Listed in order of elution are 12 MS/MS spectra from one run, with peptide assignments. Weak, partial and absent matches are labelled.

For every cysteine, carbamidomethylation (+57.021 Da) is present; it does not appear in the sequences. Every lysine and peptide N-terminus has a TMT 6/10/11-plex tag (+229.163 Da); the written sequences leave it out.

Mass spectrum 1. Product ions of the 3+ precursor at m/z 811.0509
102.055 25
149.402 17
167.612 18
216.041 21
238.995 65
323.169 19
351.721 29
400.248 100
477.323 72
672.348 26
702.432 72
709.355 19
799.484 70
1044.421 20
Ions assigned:
* 102.055 = imm E
* 216.041 = imm Y(ph)
* 323.169 = int. PPQ
* 351.721 = y4++
* 400.248 = y5++
* 477.323 = y2
* 672.348 = b4
* 702.432 = y4
* 799.484 = y5
* 1044.421 = b6
Candidate peptides: {"AQENY[+79.9663]EGSEEVSPPQTK": "highly likely"}
Formula: C95[13C]8H162N23[15N]2O40P; Mass error: -2.0 ppm; Cleavages seen: 5 of 16; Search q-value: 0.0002; Source protein: Ubiquitin carboxyl-terminal hydrolase 9X (USP9X, Q93008); Protein's organism: Homo sapiens

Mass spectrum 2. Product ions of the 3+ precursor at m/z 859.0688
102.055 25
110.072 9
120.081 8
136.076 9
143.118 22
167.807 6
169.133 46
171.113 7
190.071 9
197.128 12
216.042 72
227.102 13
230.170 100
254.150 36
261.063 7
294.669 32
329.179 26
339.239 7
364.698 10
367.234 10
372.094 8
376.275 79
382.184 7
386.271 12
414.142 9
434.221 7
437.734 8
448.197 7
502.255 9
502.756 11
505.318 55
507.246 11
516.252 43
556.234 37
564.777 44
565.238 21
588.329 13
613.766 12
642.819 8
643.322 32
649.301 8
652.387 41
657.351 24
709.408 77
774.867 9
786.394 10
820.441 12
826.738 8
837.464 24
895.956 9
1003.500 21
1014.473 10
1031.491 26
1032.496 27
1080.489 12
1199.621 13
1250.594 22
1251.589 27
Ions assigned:
* 102.055 = imm E
* 120.081 = imm F
* 136.076 = imm Y
* 143.118 = int. GI-CO
* 169.133 = int. PV-CO
* 171.113 = int. GI
* 197.128 = int. PV
* 216.042 = imm Y(ph)
* 227.102 = int. EP
* 230.170 = whole tag
* 254.150 = int. PVG
* 294.669 = b3++
* 329.179 = b4-H3PO4++
* 364.698 = b5-H3PO4++
* 367.234 = int. PVGI
* 372.094 = int. Y[+79.9663]Q
* 376.275 = y1
* 386.271 = b1
* 414.142 = int. GIY[+79.9663]
* 448.197 = b6-H2O++
* 505.318 = y2
* 516.252 = b8-H3PO4++
* 556.234 = b8-H2O++
* 564.777 = b9-H3PO4++
* 565.238 = b8++
* 588.329 = b3
* 613.766 = b9++
* 642.819 = b11-H3PO4++
* 652.387 = y3
* 657.351 = b4-H3PO4
* 709.408 = y4
* 820.441 = y5-NH3
* 837.464 = y5
* 1031.491 = b8-H3PO4
* 1032.496 = b8-H3PO4 iso1
* 1080.489 = y6
* 1250.594 = y8
* 1251.589 = y8 iso1
Candidate peptides: {"RSDS[+79.9663]ASSEPVGIY[+79.9663]QGFEK": "highly likely"}
Formula: C100[13C]8H171N25[15N]2O41P2; Mass error: +1.4 ppm; Cleavages seen: 11 of 17; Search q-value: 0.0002; Source protein: Protein kinase C delta type (PRKCD, Q05655); Protein's organism: Homo sapiens

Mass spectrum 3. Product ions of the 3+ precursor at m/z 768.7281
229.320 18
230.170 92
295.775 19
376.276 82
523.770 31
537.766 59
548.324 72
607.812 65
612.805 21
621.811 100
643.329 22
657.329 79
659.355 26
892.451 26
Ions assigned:
* 230.170 = whole tag
* 376.276 = y1
* 537.766 = b4++
* 548.324 = y3
* 612.805 = b6-H2O++
* 621.811 = b6++
* 657.329 = b7++
* 659.355 = y4-NH3
* 892.451 = y6
Candidate peptides: {"DKY[+79.9663]EPAAVSEQGDK": "highly likely"}
Formula: C89[13C]12H162N20[15N]3O35P; Mass error: -1.3 ppm; Cleavages seen: 6 of 13; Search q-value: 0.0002; Source protein: Sodium/potassium-transporting ATPase subunit alpha-1 (ATP1A1, P05023); Protein's organism: Homo sapiens

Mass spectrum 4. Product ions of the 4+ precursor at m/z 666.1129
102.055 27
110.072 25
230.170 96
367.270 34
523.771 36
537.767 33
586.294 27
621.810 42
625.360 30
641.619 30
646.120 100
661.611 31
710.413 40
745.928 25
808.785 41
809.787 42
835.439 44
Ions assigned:
* 102.055 = imm E
* 230.170 = whole tag
* 367.270 = y2++
* 537.767 = b4++
* 586.294 = b5++
* 621.810 = b6++
* 625.360 = y7++
* 641.619 = p-H3PO4++++
* 661.611 = p-H2O++++
* 710.413 = y9++
* 745.928 = y10++
Candidate peptides: {"DKY[+79.9663]EPAAVSEQGDKK": "highly likely"}
Formula: C103[13C]16H194N23[15N]4O38P; Mass error: -0.3 ppm; Cleavages seen: 5 of 14; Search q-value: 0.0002; Source protein: Sodium/potassium-transporting ATPase subunit alpha-1 (ATP1A1, P05023); Protein's organism: Homo sapiens

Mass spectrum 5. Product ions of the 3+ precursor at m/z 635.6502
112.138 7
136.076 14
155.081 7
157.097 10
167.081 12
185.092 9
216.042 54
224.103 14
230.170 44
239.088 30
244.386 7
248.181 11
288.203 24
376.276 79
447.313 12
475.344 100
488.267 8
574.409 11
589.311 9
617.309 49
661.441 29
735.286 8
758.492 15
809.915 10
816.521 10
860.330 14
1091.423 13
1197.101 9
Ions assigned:
* 136.076 = imm Y
* 155.081 = int. GP
* 157.097 = int. PS-CO
* 167.081 = int. PS-H2O
* 185.092 = int. PS
* 216.042 = imm Y(ph)
* 230.170 = whole tag
* 376.276 = y1
* 475.344 = y2
* 488.267 = b3
* 574.409 = y3
* 589.311 = a4
* 617.309 = b4
* 661.441 = y4
* 758.492 = y5
* 860.330 = b5
Candidate peptides: {"GSNEY[+79.9663]TEGPSVVK": "almost certain"}
Formula: C74[13C]8H132N17[15N]2O30P; Mass error: -2.4 ppm; Cleavages seen: 8 of 12; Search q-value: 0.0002; Source protein: Protein sprouty homolog 1 (SPRY1, O43609); Protein's organism: Homo sapiens

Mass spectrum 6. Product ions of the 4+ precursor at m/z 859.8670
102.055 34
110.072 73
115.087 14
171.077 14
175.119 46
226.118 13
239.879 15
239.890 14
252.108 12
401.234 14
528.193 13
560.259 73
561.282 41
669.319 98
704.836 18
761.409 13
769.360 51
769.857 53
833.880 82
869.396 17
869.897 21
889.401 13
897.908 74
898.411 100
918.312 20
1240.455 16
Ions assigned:
* 102.055 = imm E
* 110.072 = imm H
* 175.119 = y1
* 226.118 = int. PQ
* 252.108 = int. GGH
* 528.193 = y7++
* 560.259 = y4
* 561.282 = b8++
* 669.319 = b10++
* 704.836 = b11++
* 761.409 = b5-NH3
* 769.360 = b12++
* 769.857 = b12++ iso1
* 833.880 = b13++
* 869.396 = b14++
* 869.897 = b14++ iso1
* 889.401 = b15-NH3++
* 897.908 = b15++
* 898.411 = b15++ iso1
* 918.312 = y6
* 1240.455 = y10
Candidate peptides: {"GSTFRPMDTDAEEAGVSTDAGGHY[+79.9663]DCPQR": "highly likely"}
Formula: C135[13C]4H212N40[15N]O55PS2; Mass error: +1.5 ppm; Cleavages seen: 12 of 28; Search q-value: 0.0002; Source protein: Discoidin, CUB and LCCL domain-containing protein 1 (DCBLD1, Q8N8Z6); Protein's organism: Homo sapiens

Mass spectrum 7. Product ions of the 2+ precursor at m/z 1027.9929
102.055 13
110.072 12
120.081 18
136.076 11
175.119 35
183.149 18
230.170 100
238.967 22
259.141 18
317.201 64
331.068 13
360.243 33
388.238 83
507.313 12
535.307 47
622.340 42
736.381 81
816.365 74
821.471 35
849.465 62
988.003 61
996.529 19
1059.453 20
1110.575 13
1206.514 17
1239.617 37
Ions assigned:
* 102.055 = imm E
* 120.081 = imm F
* 136.076 = imm Y
* 175.119 = y1
* 230.170 = whole tag
* 259.141 = y2-NH3
* 317.201 = b1
* 331.068 = int. SY[+79.9663]
* 360.243 = a2
* 388.238 = b2
* 507.313 = a3
* 535.307 = b3
* 622.340 = b4
* 736.381 = b5
* 816.365 = y6
* 821.471 = a6
* 849.465 = b6
* 996.529 = b7
* 1059.453 = y9
* 1110.575 = b9
* 1206.514 = y10
* 1239.617 = b10
Candidate peptides: {"SAFSNLFGGEPLSY[+79.9663]TR": "highly likely"}
Formula: C87[13C]4H137N21[15N]O30P; Mass error: -0.0 ppm; Cleavages seen: 10 of 15; Source protein: Transferrin receptor protein 1 (TFRC, P02786); Protein's organism: Homo sapiens

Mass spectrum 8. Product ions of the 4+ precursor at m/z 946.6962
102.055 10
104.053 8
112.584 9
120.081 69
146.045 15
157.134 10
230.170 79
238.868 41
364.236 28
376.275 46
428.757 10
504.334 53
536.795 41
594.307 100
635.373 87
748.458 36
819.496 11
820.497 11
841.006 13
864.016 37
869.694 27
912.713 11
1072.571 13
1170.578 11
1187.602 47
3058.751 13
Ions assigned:
* 102.055 = imm E
* 104.053 = imm M
* 120.081 = imm F
* 230.170 = whole tag
* 364.236 = b4++
* 376.275 = y1
* 428.757 = b5++
* 504.334 = y2
* 536.795 = b7++
* 594.307 = b8++
* 635.373 = y3
* 748.458 = y4
* 819.496 = y5
* 820.497 = y5 iso1
* 1170.578 = b8-NH3
* 1187.602 = b8
Candidate peptides: {"IRLDETDDPDDYGDRESGCS[+79.9663]FVLALMQK": "less likely", "IRLDETDDPDDYGDRES[+79.9663]GCSFVLALMQK": "less likely", "IRLDETDDPDDY[+79.9663]GDRESGCSFVLALMQK": "less likely"}
Positional isomers that this scan does not fully resolve.
Source protein: Calpain-1 catalytic subunit (CAPN1, P07384); Protein's organism: Homo sapiens

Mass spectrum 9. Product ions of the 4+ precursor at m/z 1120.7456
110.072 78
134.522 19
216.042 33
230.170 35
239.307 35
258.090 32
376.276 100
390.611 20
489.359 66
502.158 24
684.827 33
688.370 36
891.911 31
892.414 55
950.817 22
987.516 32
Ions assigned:
* 110.072 = imm H
* 216.042 = imm Y(ph)
* 230.170 = whole tag
* 258.090 = int. PC
* 376.276 = y1
* 489.359 = y2
* 502.158 = int. PCED
* 684.827 = b10++
* 688.370 = b4
* 891.911 = b14++
* 892.414 = b14++ iso1
* 987.516 = b7
Candidate peptides: {"SLEELADEHDLGEDIYDCVPCEDGGDDIY[+79.9663]EDIIK": "about even", "SLEELADEHDLGEDIY[+79.9663]DCVPCEDGGDDIYEDIIK": "less likely"}
Positional isomers that this scan does not fully resolve.

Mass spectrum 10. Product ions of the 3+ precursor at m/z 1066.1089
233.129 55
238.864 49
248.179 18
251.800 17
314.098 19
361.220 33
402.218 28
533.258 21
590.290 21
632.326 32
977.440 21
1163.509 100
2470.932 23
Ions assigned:
* 361.220 = y3
* 402.218 = b2
* 533.258 = b3
* 590.290 = y5
* 632.326 = b4
* 977.440 = b7
* 1163.509 = b9
Candidate peptides: {"GDMVTEDADPY[+79.9663]VQPEDENYENDSVR": "about even", "GDMVTEDADPYVQPEDENY[+79.9663]ENDSVR": "about even"}
Positional isomers that this scan does not fully resolve.
Source protein: Dystrobrevin alpha (DTNA, Q9Y4J8); Protein's organism: Homo sapiens

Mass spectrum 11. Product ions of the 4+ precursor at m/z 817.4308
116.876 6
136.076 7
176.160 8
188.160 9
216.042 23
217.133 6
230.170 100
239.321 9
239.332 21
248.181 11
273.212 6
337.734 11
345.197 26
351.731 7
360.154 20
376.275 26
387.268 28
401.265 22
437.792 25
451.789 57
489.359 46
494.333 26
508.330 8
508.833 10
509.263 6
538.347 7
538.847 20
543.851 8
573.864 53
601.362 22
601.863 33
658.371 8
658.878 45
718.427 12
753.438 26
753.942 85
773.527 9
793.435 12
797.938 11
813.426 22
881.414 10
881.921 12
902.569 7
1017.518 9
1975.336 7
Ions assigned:
* 136.076 = imm Y
* 216.042 = imm Y(ph)
* 230.170 = whole tag
* 345.197 = b1
* 351.731 = b2++
* 360.154 = int. DPF
* 376.275 = y1
* 401.265 = b3++
* 451.789 = b4++
* 489.359 = y2
* 508.330 = b5++
* 508.833 = b5++ iso1
* 538.347 = y5++
* 543.851 = b6++
* 573.864 = y6++
* 601.362 = b7++
* 658.371 = int. DAKN
* 658.878 = b8++
* 718.427 = y4
* 753.438 = y9++
* 773.527 = a3
* 881.414 = b11++
* 881.921 = b11++ iso1
* 902.569 = b4
Candidate peptides: {"DKVTIADDY[+79.9663]SDPFDAKNDLK": "highly likely"}
Formula: C131[13C]16H233N28[15N]4O48P; Mass error: +0.3 ppm; Cleavages seen: 14 of 19; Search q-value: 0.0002; Source protein: SH2 domain-containing adapter protein B (SHB, Q15464); Protein's organism: Homo sapiens

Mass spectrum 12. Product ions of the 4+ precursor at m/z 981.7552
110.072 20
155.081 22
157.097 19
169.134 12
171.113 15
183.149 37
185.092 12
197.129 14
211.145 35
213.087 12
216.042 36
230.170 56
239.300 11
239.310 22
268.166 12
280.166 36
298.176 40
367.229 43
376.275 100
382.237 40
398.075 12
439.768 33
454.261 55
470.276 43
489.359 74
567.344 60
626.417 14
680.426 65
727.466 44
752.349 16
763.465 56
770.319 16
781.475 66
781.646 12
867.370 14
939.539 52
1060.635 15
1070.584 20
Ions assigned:
* 110.072 = imm H
* 155.081 = int. PG
* 157.097 = int. SP-CO
* 169.134 = int. PV-CO
* 171.113 = int. GL
* 183.149 = int. PL-CO
* 185.092 = int. SP
* 197.129 = int. PV
* 211.145 = int. PL
* 213.087 = int. PD
* 230.170 = whole tag
* 268.166 = int. PGL
* 280.166 = int. TPV-H2O
* 298.176 = int. TPV
* 367.229 = b1
* 376.275 = y1
* 382.237 = b5-H2O++
* 439.768 = b6++
* 454.261 = b2
* 470.276 = y6++
* 489.359 = y2
* 567.344 = b3
* 626.417 = y3
* 680.426 = b4
* 727.466 = y4
* 763.465 = b5-H2O
* 781.475 = b5
* 939.539 = y6
* 1060.635 = b8-H3PO4
* 1070.584 = y7
Candidate peptides: {"HSLLTPVT[+79.9663]PLSPPGLEEEDVNGYVMPDTHLK": "about even", "HSLLTPVTPLS[+79.9663]PPGLEEEDVNGYVMPDTHLK": "less likely"}
Positional isomers that this scan does not fully resolve.
Source protein: Receptor tyrosine-protein kinase erbB-3 (ERBB3, P21860); Protein's organism: Homo sapiens

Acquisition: Origin (species): Homo sapiens. The study examines tyrosine kinase signaling networks downstream of HER2 inhibition in HER2-positive breast cancer cells, using a HER2-targeting DARPin, to look for a common adaptive response program. Phosphotyrosine peptides were enriched and quantified label-free by LC-MS. Conditions of this sample: material: epithelial cells; health: HER2-positive breast cancer; extract: phosphotyrosine immunoprecipitation and IMAC phosphopeptide enrichment. Digestion protease: trypsin. For these measurements the instrument was Q Exactive and fragmentation was done by HCD.